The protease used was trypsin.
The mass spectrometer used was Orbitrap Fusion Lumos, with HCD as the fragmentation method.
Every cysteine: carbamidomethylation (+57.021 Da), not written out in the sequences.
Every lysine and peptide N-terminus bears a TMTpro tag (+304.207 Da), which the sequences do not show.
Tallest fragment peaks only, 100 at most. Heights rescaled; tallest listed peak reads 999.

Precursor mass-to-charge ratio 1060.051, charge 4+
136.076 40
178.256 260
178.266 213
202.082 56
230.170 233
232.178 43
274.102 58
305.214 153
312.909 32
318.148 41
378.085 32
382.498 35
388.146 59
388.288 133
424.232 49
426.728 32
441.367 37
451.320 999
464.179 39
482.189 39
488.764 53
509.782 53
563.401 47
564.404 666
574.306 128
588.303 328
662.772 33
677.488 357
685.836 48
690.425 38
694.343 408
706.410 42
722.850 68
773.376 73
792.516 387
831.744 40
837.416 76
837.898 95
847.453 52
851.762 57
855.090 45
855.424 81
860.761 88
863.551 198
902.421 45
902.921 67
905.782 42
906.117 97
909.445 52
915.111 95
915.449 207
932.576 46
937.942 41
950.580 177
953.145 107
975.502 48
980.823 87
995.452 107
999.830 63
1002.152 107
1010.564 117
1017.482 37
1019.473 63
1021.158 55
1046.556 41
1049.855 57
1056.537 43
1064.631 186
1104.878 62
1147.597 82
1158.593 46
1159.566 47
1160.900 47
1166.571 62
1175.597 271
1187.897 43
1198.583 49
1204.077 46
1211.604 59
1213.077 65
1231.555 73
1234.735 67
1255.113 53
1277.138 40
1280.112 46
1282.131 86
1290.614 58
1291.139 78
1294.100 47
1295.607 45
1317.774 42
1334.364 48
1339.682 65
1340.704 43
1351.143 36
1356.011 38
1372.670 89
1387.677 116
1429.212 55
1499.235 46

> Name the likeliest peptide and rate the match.
QREEQAEPDGTEEADKSAYLM[Oxidation]GLNSADLLK
Reliability: almost certain, 99%

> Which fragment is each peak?
451.320: y1+
564.404: y2+
694.343: b9++
792.516: y4+
677.488: y3+
588.303: b7++
1175.597: b7+
915.449: b19+++ 13C
863.551: y5+
1064.631: y7+
950.580: y6+
305.214: tag ion
1387.677: b9+
995.452: b15++
915.111: b19+++
837.898: b12++
860.761: b18+++
1282.131: b18-NH3++
1147.597: a7+
773.376: b11++
722.850: b10++
902.921: b13++ 13C
1234.735: y9+
1211.604: b16++
388.146: internal NSAD
274.102: internal DGT
202.082: internal NS
1255.113: b17++
847.453: b4+
424.232: b4++
685.836: b9-NH3++
932.576: y6-H2O+
902.421: b13++
706.410: internal ADKS
1317.774: y10-CH4SO+
1046.556: b6+
937.942: b14++
318.148: internal LM[Oxidation]G
136.076: imm(Y)
690.425: a3+